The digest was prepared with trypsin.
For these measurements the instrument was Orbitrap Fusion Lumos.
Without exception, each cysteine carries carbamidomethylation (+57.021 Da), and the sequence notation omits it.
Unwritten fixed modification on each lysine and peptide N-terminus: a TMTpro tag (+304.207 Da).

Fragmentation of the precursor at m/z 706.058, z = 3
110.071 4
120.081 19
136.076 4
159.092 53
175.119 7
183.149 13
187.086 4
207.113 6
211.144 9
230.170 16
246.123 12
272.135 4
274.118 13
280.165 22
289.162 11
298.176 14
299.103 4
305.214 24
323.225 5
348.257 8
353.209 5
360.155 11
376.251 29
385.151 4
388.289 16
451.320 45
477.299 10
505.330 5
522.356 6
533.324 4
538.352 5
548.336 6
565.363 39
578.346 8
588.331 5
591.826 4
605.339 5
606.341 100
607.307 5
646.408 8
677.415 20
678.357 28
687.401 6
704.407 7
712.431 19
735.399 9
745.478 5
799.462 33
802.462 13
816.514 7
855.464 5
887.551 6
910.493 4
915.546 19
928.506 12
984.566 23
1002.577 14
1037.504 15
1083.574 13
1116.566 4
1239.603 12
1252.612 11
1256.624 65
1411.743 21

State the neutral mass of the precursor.
Applying (m/z − 1.00728) × 3 yields 2115.152 Da.

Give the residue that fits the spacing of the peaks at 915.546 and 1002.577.
Measured gap 87.031 versus residue mass 87.032: a match to serine (S).

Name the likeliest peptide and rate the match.
1) ATEVPLSWESFNK (firm, 99%)

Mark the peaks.
Imm-F	120.081
Imm-W	159.092
internal-PL-CO	183.149
internal-PL	211.144
internal-SW-CO	246.123
internal-SW	274.118
internal-PLS-H2O	280.165
internal-PLS	298.176
tag ion	305.214
a1+	348.257
b1+	376.251
y1+	451.320
b2+	477.299
y2-NH3+	548.336
y2+	565.363
a3+	578.346
b3-H2O+	588.331
b3+	606.341
b4-H2O+	687.401
y3+	712.431
y4+	799.462
b5+	802.462
a6+	887.551
y5-H2O+	910.493
b6+	915.546
y5+	928.506
b7-H2O+	984.566
b7+	1002.577
y9+	1411.743

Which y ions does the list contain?
y1, y2, y3, y4, y5 and y9.

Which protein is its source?
Scinderin (Scin, Q60604), residues 150 to 162.

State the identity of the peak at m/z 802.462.
m/z 802.462 = b5+; the first 5 residues (ATEVP), charge 1+.

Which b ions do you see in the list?
b1, b2, b3, b5, b6 and b7.